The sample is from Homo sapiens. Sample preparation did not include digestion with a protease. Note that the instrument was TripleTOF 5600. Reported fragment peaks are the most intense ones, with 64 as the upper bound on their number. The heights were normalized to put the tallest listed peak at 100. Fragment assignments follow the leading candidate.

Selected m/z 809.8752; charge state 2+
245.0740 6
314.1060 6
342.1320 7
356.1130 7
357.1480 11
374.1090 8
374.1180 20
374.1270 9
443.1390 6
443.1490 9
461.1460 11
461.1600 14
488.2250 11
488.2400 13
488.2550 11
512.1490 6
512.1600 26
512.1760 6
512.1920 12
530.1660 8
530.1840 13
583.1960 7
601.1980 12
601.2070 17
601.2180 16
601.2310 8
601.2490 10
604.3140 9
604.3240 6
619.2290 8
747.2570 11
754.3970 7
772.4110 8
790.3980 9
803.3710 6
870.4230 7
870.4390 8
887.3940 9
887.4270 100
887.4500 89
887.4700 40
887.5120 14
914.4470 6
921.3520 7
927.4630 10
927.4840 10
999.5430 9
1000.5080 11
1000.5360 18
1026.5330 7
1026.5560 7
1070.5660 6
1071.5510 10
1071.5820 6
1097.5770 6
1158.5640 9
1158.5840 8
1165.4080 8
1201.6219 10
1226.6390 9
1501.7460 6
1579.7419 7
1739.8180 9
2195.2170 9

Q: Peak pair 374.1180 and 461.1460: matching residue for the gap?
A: Spacing 87.0280 -> serine (S), residue mass 87.0320.

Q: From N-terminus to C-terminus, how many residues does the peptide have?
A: The peptide has 14 residues.

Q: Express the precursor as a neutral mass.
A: 1617.736 Da = 2 × (m/z − 1.00728).

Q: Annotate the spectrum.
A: 604.3140 = y5, 790.3980 = y6 +W, 887.4270 = y7 +P, 1000.5080 = y8 +L, 1071.5510 = y9 +A, 1158.5840 = y10 +S, 374.1180 = b3 +(ac)-SED, 461.1460 = b4 +S, 619.2290 = b6 +SA, 870.4230 = y7-17, 356.1130 = b3-18, 443.1390 = b4-18, 530.1660 = b5-18, 601.2070 = b6-18, 754.3970 = int. PWSINR

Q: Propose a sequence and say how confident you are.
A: (ac)-SEDSSALPWSINRD (99%)

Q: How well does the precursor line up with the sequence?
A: Error +5.4 ppm vs. calculated m/z 809.8708.

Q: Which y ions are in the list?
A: y5, y6, y7, y8, y9 and y10.

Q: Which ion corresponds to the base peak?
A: The signal at m/z 887.4270 is annotated y7: the last 7 residues (PWSINRD), charge 1+.